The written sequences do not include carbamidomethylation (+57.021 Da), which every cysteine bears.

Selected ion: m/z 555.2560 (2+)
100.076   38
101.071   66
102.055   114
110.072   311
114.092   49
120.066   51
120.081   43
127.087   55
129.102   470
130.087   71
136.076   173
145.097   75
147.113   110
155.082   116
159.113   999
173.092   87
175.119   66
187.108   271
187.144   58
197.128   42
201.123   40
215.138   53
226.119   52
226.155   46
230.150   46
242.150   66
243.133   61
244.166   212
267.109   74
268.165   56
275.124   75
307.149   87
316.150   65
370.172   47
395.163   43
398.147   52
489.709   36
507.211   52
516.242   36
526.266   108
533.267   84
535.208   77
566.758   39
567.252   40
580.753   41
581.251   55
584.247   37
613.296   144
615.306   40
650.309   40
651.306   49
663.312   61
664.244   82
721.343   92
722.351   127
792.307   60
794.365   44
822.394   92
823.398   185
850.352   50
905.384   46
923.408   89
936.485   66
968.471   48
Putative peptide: SVEMHHEQL
Certainty: 99%
Close rivals: nothing close
PTMs: none
Formula: C46H72N14O16S
Precursor mass error: +0.3 ppm
Intensity explained: 42%
Bonds covered: 6 of 8
From protein: Elongation factor 1-alpha (TEF1, P02994)
Observed mass: 1108.497 Da
Specificity: one end was not made by the enzyme
Order taken from the database: S1-V2, H6-E7
Peak assignments: 526.266 (y4+); 663.312 (y5+); 794.365 (y6+); 923.408 (y7+); 187.108 (b2+); 316.150 (b3+); 584.247 (b5+); 850.352 (b7+); 489.709 (b8++); 114.092 (y1-H2O+); 242.150 (y2-H2O+); 243.133 (y2-NH3+); 905.384 (y7-H2O+); 159.113 (a2+); 398.147 (EMH internal); 535.208 (EMHH internal); 101.071 (Q immonium); 102.055 (E immonium); 110.072 (H immonium)

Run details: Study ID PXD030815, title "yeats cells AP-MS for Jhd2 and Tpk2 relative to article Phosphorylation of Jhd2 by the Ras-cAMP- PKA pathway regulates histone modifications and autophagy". The sample originates from Saccharomyces cerevisiae. Recorded for this sample: material: affinity-purified protein complexes from cell lysate; medium: YPD rich medium; time: grown to OD600 1.0; extract: anti-FLAG or IgG bead affinity purification, on-bead trypsin digest. Protease used: trypsin. Spectra from Q Exactive HF, fragmentation method HCD.